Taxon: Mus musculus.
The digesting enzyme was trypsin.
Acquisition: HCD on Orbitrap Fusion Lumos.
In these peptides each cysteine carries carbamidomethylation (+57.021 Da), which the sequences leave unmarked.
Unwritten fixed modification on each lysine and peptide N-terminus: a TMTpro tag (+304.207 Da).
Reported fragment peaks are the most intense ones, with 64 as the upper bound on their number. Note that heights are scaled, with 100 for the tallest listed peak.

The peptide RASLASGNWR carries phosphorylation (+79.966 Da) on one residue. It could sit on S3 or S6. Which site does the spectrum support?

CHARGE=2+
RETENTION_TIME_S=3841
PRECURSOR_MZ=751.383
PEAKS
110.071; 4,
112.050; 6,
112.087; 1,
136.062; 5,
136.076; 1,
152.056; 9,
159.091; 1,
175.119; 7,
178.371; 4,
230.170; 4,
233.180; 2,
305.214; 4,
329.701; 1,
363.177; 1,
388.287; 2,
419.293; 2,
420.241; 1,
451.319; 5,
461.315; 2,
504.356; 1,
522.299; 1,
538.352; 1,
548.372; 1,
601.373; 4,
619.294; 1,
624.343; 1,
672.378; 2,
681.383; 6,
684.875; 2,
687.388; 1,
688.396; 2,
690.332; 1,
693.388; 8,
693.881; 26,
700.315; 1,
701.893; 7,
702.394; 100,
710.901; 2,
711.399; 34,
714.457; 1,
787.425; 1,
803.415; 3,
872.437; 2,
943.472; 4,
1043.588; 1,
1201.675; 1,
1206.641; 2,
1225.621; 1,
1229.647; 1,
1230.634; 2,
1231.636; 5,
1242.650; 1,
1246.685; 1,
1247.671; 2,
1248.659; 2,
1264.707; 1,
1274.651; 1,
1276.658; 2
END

Ion(s) y5 at 619.294, y6 at 690.332 and y7 at 803.415: match for S3, no match for S6. S3 is the site: RAS(ph)LASGNWR.

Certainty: firm, 99%
Peaks accounted for: [(702.39, "precursor-H3PO4 2+"), (175.12, "y1"), (601.37, "b3-H3PO4"), (305.21, "cleaved tag"), (943.47, "y9-H3PO4"), (803.42, "y7"), (461.32, "b1"), (872.44, "y8-H3PO4"), (159.09, "imm(W)"), (504.36, "a2"), (690.33, "y6"), (112.09, "imm(R-NH3)"), (1043.59, "b8-H3PO4"), (619.29, "y5"), (522.30, "b8-H3PO4 2+"), (714.46, "b4-H3PO4")]